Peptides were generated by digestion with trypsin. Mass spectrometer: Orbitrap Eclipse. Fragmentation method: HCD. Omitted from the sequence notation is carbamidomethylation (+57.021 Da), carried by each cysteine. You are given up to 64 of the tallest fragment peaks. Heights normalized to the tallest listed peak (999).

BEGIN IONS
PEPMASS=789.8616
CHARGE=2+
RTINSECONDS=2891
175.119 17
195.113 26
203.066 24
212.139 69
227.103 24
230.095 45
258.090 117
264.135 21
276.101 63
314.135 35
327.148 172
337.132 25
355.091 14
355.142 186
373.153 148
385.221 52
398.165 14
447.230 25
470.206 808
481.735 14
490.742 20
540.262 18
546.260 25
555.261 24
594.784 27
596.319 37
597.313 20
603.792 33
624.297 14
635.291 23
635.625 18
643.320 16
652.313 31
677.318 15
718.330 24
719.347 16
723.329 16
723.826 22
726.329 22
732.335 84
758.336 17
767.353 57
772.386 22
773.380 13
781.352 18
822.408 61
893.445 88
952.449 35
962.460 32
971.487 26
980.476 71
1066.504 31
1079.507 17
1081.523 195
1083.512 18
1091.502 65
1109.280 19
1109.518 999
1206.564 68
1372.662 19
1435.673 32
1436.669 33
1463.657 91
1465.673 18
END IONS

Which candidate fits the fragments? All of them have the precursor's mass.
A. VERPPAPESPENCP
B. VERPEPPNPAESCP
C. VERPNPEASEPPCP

C = VERPNPEASEPPCP.

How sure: 0.99
Marked peaks: b10 (1109.518), y4 (470.206), a10 (1081.523), y3-H2O (355.142), y3 (373.153), y2-H2O (258.090), b13 (1463.657), b8 (893.445), b13^2+ (732.335), b9 (980.476), b11 (1206.564), b10-H2O (1091.502), y2 (276.101), b7 (822.408), b3 (385.221), b5 (596.319), int SEP (314.135), b11^2+ (603.792), b9-H2O (962.460), b12^2+ (652.313), b11-H2O^2+ (594.784), int PP (195.113), b8^2+ (447.230), b10-H2O^2+ (546.260), b10^2+ (555.261), int PE (227.103), b13-NH3^2+ (723.826), b9^2+ (490.742), prec-NH3^2+ (781.352), b13-H2O^2+ (723.329), b9-H2O^2+ (481.735)